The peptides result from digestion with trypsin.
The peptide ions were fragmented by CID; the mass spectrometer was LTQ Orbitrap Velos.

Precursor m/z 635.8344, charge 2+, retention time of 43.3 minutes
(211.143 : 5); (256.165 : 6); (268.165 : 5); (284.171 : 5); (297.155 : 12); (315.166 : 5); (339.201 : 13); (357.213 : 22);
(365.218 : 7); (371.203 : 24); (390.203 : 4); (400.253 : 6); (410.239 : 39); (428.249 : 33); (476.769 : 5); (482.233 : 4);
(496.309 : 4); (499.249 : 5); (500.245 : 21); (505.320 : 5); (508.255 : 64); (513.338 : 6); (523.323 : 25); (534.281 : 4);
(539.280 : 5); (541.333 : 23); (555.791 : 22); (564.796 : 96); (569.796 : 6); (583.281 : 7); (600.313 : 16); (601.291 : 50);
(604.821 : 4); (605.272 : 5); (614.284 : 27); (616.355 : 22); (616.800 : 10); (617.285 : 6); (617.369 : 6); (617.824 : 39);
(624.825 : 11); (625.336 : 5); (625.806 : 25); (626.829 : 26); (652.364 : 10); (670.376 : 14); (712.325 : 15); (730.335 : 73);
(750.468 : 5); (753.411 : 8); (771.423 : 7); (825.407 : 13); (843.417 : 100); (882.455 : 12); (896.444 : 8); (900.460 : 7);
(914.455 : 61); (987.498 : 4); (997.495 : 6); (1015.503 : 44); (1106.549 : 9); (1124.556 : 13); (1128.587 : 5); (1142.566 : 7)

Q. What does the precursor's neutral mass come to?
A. Neutral mass: 1269.654 Da; formula: (m/z − 1.00728) × 2.

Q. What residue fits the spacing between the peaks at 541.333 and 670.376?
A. Spacing 129.043 -> glutamine (Q) with deamidation, residue mass 129.043.

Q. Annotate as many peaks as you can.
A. {"y2": 284.17, "y3": 371.20, "y4": 500.25, "y5": 601.29, "y6": 730.34, "y7": 843.42, "y8": 914.46, "y9": 1015.50, "y9++": 508.26, "y10": 1128.59, "y10++": 564.80, "y11++": 600.31, "b3": 256.17, "b4": 357.21, "b5": 428.25, "b6": 541.33, "b7": 670.38, "b8": 771.42, "b9": 900.46, "b10": 987.50, "b11": 1124.56, "y4-H2O": 482.23, "y5-H2O": 583.28, "y6-H2O": 712.33, "y7-H2O": 825.41, "y8-H2O": 896.44, "y9-H2O": 997.50, "y9-H2O++": 499.25, "y10-H2O++": 555.79, "b4-H2O": 339.20, "b5-H2O": 410.24, "b6-H2O": 523.32, "b7-H2O": 652.36, "b8-H2O": 753.41, "b9-H2O": 882.46, "b11-H2O": 1106.55, "a5": 400.25, "a6": 513.34, "p-H2O++": 626.83}

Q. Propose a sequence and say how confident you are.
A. AALTALQ[Deamidated]TESHK, probability 0.99